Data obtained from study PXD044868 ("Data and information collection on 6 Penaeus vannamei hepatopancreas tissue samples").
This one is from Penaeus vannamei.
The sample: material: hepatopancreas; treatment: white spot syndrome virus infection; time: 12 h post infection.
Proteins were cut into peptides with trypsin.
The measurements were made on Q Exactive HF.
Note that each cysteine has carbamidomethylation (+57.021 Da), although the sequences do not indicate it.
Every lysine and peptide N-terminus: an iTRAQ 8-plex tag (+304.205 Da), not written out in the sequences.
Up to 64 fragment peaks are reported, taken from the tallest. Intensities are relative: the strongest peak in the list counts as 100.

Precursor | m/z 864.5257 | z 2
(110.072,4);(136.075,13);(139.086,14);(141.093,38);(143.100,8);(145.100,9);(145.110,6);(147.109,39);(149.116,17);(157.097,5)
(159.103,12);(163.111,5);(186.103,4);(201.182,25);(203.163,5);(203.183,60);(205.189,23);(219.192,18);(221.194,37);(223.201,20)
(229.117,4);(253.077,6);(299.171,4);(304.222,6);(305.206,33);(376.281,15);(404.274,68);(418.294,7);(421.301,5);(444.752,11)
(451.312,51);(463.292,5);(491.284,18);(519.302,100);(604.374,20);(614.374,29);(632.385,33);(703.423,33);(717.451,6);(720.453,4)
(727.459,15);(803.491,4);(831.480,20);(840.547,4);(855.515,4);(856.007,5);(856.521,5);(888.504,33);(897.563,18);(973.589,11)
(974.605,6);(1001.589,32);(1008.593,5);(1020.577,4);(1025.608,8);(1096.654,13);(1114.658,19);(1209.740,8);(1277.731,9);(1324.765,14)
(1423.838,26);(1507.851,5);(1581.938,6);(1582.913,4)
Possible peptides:
1. VDLAQGLLYK (prob. 0.99)
PTMs: only the fixed ones; Precursor error: -4.3 ppm; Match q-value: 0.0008; Protein match: FAD-binding PCMH-type domain-containing protein (C7M84_017304, A0A3R7PZQ0); Protein's organism: Penaeus vannamei; Residues whose order the peaks leave open: none
What each peak is: {"136.075": "immonium Y", "229.117": "internal DL", "299.171": "internal QGL", "376.281": "a(1)", "404.274": "b(1)", "451.312": "y(1)", "519.302": "b(2)", "614.374": "y(2)", "632.385": "b(3)", "703.423": "b(4)", "727.459": "y(3)", "803.491": "a(5)", "831.480": "b(5)", "840.547": "y(4)", "855.515": "parent-H2O++", "856.007": "parent-NH3++", "888.504": "b(6)", "897.563": "y(5)", "973.589": "a(7)", "1001.589": "b(7)", "1008.593": "y(6)-NH3", "1025.608": "y(6)", "1096.654": "y(7)", "1114.658": "b(8)", "1209.740": "y(8)", "1277.731": "b(9)", "1324.765": "y(9)"}